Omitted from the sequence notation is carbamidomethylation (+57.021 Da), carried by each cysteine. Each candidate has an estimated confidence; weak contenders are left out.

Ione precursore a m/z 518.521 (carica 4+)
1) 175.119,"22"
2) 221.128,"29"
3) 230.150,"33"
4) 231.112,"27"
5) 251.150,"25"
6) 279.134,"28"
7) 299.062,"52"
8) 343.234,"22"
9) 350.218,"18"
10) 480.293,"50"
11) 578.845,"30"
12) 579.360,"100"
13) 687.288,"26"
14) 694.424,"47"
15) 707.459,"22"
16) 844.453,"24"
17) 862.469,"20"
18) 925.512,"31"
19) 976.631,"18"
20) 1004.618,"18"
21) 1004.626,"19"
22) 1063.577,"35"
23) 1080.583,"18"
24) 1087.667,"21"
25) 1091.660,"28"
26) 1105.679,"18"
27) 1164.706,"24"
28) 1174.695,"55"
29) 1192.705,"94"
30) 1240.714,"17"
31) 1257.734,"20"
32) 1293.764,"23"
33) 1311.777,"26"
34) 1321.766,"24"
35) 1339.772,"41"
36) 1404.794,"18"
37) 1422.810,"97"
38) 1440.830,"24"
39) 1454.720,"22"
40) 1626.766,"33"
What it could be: {"EFHYQLLSQGSSPLSHLK": "60%"}
Precursor neutral mass: 2070.055 Da
Peak identities: 579.360 is y5-H2O; 687.288 is b5-H2O; 694.424 is y6; 925.512 is y9

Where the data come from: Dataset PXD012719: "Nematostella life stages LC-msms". Biological source: Nematostella vectensis. The proteins were cleaved with trypsin. What were the spectra measured on? Q Exactive. These are deconvoluted peaks, so an ion of higher charge, the precursor included, can appear at its 1+ m/z.